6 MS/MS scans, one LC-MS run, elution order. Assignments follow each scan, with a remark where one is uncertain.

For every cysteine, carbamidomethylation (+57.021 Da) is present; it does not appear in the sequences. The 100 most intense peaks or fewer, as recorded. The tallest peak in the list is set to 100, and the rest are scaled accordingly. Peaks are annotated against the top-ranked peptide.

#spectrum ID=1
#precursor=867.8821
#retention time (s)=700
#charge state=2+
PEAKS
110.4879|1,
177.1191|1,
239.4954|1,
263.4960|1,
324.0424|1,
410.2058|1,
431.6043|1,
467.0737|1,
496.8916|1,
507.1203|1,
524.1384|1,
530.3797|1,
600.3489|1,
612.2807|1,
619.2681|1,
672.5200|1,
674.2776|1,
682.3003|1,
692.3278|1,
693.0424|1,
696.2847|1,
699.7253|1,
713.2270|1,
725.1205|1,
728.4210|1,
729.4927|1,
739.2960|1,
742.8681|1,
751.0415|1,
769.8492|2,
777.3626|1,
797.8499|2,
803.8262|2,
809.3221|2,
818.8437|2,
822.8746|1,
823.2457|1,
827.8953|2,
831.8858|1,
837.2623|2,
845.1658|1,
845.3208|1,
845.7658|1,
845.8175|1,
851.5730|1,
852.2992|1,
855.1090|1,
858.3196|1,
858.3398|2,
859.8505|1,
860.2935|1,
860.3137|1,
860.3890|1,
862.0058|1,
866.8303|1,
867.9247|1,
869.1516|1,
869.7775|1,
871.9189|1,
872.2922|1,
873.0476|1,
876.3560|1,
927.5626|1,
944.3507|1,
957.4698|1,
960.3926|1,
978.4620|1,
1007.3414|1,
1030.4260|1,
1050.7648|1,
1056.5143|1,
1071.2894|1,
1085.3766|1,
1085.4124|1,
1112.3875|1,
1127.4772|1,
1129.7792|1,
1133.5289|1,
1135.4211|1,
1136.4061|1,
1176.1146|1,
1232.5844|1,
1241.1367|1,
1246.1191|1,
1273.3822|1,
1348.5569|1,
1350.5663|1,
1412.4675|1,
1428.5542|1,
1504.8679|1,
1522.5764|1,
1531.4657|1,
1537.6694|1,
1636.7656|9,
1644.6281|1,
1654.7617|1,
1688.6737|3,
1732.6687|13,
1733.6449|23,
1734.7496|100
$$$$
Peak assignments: 600.35 y5+, 957.47 y8+ +NDQ, 1348.56 y11+ +SHS(ph), 739.30 y12++ +E, 803.83 y13++ +E, 1007.34 b8+, 1135.42 b9+ +Q, 1734.75 p+
Suggested sequence: KEESHS(ph)NDQSPQIR
Confidence in the match: 0.35
Could also be: KEES(ph)HSNDQSPQIR, 0.20; KEESHSNDQS(ph)PQIR, 0.05

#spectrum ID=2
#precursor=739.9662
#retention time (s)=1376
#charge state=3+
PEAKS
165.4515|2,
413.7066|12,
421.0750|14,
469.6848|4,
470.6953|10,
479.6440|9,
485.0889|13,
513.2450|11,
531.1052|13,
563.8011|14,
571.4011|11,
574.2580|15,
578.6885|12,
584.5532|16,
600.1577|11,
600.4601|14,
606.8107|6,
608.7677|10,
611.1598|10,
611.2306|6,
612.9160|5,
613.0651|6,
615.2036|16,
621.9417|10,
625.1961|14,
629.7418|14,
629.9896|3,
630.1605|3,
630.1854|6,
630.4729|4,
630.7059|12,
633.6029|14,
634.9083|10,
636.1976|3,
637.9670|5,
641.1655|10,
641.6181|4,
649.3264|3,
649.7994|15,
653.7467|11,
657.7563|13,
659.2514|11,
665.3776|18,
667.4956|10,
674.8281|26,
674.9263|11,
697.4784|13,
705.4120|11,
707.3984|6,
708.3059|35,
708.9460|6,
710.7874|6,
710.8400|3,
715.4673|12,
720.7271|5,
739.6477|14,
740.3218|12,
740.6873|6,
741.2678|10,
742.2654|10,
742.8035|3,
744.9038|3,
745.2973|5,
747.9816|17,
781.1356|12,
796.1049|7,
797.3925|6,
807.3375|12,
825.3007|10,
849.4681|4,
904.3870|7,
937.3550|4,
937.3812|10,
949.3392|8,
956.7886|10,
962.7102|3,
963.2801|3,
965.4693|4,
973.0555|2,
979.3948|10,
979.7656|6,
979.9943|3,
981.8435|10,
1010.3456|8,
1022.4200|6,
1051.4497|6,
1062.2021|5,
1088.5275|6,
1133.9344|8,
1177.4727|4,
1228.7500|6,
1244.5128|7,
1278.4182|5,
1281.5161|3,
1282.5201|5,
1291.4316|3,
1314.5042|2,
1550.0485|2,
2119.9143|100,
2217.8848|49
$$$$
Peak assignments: 937.36 y7+, 574.26 y9++ +PI, 1314.50 y10+ +S(ph), 657.76 y10++, 611.23 b5+, 904.39 b8+ +PPV, 1281.52 b11+ +S(ph)PI, 659.25 y5-NH3+, 608.77 y10-H3PO4++, 513.25 b5-H3PO4+, 949.34 b16-NH3++, 2217.88 p+, 1282.52 b11+ iso1
Suggested sequence: SRDAT(ph)PPVS(ph)PINM(ox)EDQER
Confidence in the match: 0.35
Could also be: S(ph)RDATPPVS(ph)PINM(ox)EDQER, 0.25

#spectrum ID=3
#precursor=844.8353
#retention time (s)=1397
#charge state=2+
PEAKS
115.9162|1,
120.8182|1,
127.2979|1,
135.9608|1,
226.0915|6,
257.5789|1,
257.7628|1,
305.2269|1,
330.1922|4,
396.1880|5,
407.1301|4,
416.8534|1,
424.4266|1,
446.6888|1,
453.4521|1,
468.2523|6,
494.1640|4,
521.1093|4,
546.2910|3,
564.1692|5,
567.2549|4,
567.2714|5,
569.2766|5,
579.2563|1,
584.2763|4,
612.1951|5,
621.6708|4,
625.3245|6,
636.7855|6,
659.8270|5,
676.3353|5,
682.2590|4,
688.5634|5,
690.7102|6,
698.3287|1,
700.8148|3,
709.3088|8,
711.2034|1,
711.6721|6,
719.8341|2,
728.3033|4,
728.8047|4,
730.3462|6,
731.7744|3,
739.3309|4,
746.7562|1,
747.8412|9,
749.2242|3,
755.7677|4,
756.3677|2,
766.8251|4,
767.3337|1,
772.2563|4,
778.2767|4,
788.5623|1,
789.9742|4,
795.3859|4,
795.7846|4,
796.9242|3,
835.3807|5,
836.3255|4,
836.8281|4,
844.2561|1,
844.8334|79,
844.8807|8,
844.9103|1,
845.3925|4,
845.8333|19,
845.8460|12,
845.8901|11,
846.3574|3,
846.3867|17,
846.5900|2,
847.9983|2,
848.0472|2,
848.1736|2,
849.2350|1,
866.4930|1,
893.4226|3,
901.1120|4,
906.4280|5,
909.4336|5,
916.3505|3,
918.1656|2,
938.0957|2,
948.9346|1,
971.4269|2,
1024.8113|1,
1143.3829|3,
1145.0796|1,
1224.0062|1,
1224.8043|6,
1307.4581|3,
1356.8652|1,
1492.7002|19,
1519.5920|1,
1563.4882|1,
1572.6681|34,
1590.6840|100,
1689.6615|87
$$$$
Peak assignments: 546.29 y4+, 909.43 y7+ +PHE, 1143.38 b10+, 625.32 y11-H3PO4++, 709.31 y12-NH3++, 494.16 b5-H2O+, 916.35 b9-H3PO4+, 836.33 p-NH3++, 844.83 p++, 836.83 p-NH3++ iso1
Suggested sequence: S(ph)SSLGST(ph)PHEELER
Confidence in the match: 0.30
Could also be: S(ph)SS(ph)LGSTPHEELER, 0.20; S(ph)S(ph)SLGSTPHEELER, 0.15; S(ph)SSLGS(ph)TPHEELER, 0.10

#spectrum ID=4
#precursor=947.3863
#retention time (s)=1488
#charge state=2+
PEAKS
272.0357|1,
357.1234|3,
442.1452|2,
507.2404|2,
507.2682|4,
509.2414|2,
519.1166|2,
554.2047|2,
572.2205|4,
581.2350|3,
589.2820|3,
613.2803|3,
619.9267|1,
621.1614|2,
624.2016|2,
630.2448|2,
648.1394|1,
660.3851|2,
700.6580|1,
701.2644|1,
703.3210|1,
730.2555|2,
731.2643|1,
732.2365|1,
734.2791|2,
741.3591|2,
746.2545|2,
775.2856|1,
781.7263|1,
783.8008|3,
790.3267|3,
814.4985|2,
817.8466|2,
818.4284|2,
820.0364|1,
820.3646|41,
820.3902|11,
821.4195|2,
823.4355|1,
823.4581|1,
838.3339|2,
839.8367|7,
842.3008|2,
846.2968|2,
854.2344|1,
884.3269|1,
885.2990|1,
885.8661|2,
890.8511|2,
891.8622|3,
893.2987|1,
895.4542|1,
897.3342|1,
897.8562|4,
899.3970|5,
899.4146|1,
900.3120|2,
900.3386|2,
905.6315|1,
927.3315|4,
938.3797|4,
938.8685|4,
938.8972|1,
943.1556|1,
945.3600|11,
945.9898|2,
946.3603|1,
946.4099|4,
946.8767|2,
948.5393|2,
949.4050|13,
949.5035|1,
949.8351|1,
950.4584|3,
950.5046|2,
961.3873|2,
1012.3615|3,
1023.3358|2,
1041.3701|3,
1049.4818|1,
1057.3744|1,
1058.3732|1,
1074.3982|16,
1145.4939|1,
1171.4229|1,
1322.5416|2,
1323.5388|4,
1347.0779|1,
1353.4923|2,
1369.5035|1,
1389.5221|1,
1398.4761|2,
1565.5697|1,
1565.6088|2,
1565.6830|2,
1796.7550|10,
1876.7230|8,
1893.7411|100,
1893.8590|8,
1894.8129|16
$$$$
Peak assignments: 507.24 y4+, 820.36 y7+ +PSE, 949.41 y8+ +E, 1322.54 y11+ +CNV, 1565.57 y12+ +Y(ph), 839.84 y13++ +I, 572.22 b4+, 732.24 b5+ +C, 846.30 b6+ +N, 945.36 b7+ +V, 1074.40 b8+ +E, 1145.49 y10-NH3+, 554.20 b4-H2O+, 927.33 b7-H2O+, 1057.37 b8-NH3+, 1369.50 b11-H2O+, 938.38 p-H2O++, 938.87 p-NH3++, 946.36 b7+ iso1, 1058.37 b8-NH3+ iso1
Suggested sequence: NTIY(ph)CNVEPSESNMR
Confidence in the match: 0.99
Error: +7.7 ppm | Protein: Mediator of RNA polymerase II transcription subunit 12 (MED12, Q93074)

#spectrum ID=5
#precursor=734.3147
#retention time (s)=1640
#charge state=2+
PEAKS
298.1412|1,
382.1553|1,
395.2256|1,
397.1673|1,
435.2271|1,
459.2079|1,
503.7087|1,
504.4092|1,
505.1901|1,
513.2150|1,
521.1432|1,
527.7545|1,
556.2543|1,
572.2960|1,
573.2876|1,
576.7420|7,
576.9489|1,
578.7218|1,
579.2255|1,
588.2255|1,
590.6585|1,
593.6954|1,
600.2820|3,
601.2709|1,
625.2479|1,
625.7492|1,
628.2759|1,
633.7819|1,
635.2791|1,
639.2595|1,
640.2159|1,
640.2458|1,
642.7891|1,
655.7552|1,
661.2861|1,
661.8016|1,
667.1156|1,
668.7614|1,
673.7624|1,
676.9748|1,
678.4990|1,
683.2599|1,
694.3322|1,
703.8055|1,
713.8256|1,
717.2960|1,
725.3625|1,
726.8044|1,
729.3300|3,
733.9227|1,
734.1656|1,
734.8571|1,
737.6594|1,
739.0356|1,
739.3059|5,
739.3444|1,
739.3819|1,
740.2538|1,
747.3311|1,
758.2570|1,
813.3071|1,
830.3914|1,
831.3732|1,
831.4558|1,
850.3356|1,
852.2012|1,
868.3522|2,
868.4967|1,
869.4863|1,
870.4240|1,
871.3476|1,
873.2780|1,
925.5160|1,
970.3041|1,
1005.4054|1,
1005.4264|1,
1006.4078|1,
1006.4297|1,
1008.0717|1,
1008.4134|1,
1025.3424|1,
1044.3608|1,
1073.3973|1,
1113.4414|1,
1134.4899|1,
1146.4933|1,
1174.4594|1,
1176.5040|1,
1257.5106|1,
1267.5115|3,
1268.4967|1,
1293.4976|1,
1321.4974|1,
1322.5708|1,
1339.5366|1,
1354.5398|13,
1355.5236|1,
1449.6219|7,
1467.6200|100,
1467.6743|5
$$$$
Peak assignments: 395.23 y3+ +TFK, 739.31 y5+ +TY(ph), 868.35 y6+ +E, 1005.41 y7+ +H, 576.74 y8++ +F, 1267.51 y9+ +D, 1354.54 y10+ +S, 600.28 b5+, 729.33 b6+ +E, 1073.40 b8+ +TY(ph), 1174.46 b9+ +T, 1321.50 b10+ +F, 850.34 y6-H2O+, 1134.49 y8-H2O+, 625.25 y9-H2O++, 668.76 y10-H2O++, 298.14 b3-H2O+, 578.72 b9-H2O++, 1467.62 p+, 579.23 b9-H2O++ iso1, 625.75 y9-H2O++ iso1, 1006.41 y7+ iso1
Suggested sequence: ISDFHETY(ph)TFK
Confidence in the match: 0.90
Could also be: ISDFHET(ph)YTFK, 0.10
Error: +2.0 ppm | Protein: BCL-6 corepressor (BCOR, Q6W2J9)

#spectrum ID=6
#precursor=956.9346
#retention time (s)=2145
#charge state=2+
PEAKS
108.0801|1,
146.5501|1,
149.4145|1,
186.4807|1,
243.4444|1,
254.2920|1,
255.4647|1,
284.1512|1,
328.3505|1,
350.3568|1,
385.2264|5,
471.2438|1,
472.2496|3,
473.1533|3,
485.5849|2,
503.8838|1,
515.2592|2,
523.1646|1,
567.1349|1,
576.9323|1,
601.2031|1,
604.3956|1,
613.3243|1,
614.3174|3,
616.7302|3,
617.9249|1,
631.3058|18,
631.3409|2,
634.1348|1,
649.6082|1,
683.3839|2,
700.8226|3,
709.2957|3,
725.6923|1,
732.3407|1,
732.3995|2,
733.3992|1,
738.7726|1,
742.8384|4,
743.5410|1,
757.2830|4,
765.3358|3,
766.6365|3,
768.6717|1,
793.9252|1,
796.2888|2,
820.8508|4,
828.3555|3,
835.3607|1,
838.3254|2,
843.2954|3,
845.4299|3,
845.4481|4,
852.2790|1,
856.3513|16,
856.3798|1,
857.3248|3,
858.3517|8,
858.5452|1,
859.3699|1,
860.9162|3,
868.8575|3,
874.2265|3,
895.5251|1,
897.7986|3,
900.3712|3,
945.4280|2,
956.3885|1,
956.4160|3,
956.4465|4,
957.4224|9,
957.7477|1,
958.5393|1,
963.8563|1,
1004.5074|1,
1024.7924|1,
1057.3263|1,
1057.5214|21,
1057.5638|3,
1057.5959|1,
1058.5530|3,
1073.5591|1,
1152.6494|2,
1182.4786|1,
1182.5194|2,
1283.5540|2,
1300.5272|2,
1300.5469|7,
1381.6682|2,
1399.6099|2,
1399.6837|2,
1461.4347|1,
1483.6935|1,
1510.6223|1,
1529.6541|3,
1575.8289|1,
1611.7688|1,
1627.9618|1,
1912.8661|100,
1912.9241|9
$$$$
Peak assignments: 631.31 y5+, 732.34 y6+ +T, 845.43 y7+ +L, 1057.52 y9+ +PD, 1300.55 y10+ +Y(ph), 1399.61 y11+ +V, 613.32 b6+, 856.35 b7+ +Y(ph), 1510.62 y12-H2O+, 820.85 y13-NH3++, 838.33 b7-H2O+, 828.36 a7+, 1912.87 p+, 471.24 int LEEV
Suggested sequence: AALEEVY(ph)PDLTPEETR
Confidence in the match: 0.90
Error: +2.3 ppm | Protein: 5'-3' exoribonuclease 2 (XRN2, Q9H0D6)

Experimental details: The sample comes from Homo sapiens. Sample details: strain: HEK293T; material: cell lysate; extract: TiO2 phosphopeptide enrichment. For digestion, trypsin was used.